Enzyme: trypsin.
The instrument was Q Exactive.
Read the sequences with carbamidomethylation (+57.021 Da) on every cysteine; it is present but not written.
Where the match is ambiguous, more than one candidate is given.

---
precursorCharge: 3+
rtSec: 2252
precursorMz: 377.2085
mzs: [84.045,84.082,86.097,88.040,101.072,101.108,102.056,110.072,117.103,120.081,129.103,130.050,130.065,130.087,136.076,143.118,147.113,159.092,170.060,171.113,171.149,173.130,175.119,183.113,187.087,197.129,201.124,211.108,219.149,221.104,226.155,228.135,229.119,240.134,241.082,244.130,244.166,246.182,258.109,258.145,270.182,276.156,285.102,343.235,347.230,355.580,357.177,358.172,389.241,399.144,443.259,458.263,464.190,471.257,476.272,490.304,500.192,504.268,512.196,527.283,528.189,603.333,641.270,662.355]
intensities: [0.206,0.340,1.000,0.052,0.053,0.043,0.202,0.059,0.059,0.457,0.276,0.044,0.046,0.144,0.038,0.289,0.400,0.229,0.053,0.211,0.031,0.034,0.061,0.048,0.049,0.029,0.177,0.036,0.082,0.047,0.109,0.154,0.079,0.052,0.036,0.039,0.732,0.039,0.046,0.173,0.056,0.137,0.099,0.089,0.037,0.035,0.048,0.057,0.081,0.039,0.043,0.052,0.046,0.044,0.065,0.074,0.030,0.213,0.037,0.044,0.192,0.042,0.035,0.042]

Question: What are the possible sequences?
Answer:
- AVVQEVDIEK (secure)

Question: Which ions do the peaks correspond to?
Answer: 147.113 y1; 276.156 y2; 389.241 y3; 504.268 y4; 603.333 y5; 171.113 b2; 270.182 b3; 527.283 b5; 129.103 y1-18; 130.087 y1-17; 258.145 y2-18; 143.118 a2; 357.177 int VQE; 84.045 imm(E-18); 84.082 imm(K-17); 86.097 imm(L/I); 88.040 imm(D); 101.072 imm(Q); 101.108 imm(K); 102.056 imm(E)
Further peaks fit a co-eluting peptide: M[+15.9949]HGGEIFVPK, 3+, precursor 377.53. Ions: 244.166 y2; 285.102 b2; 343.235 y3; 399.144 b4; 490.304 y4; 528.189 b5; 641.270 b6